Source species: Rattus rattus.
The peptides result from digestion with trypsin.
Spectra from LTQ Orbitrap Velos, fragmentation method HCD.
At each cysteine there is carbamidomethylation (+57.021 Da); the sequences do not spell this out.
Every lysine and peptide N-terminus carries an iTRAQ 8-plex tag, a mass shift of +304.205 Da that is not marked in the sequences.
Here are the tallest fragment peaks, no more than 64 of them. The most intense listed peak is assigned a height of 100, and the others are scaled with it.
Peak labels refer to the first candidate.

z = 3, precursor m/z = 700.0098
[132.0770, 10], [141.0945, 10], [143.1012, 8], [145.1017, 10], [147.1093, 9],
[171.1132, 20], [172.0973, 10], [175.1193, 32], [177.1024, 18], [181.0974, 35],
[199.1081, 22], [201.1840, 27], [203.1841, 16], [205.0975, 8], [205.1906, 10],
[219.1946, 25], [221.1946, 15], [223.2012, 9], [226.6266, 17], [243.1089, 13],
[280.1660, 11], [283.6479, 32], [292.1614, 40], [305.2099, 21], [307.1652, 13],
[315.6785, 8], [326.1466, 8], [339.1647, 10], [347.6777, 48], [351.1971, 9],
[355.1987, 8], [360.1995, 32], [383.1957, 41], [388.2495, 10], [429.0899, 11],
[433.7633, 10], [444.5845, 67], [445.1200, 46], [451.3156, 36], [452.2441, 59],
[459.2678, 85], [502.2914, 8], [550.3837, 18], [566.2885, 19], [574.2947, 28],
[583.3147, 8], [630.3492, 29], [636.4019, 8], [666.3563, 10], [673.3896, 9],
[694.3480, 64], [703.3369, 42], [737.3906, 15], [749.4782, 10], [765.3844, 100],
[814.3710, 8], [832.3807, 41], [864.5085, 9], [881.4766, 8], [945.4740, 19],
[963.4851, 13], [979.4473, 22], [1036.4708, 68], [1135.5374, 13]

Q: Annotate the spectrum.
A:
mz,ion
171.1132,internal-PT-CO
175.1193,y1
177.1024,internal-GF-CO
181.0974,internal-PT-H2O
199.1081,internal-PT
205.0975,internal-GF
243.1089,internal-NQ
305.2099,whole tag
355.1987,internal-PTVG
360.1995,y3
452.2441,b1
459.2678,y4
502.2914,b2-CH4SO
566.2885,b2
574.2947,y5
630.3492,b3-CH4SO
666.3563,a3
694.3480,b3
703.3369,y6
737.3906,a4
765.3844,b4
814.3710,y7-H2O
832.3807,y7
945.4740,b6-H2O
963.4851,b6
979.4473,y8
1036.4708,y9
1135.5374,y10

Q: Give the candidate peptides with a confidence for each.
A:
1. M(ox)NQAPTVGFEEDVGQR, 0.99

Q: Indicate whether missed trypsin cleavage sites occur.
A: None.

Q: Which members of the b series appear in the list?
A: b1, b2, b3, b4 and b6.

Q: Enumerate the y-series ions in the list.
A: y1, y3, y4, y5, y6, y7, y8, y9 and y10.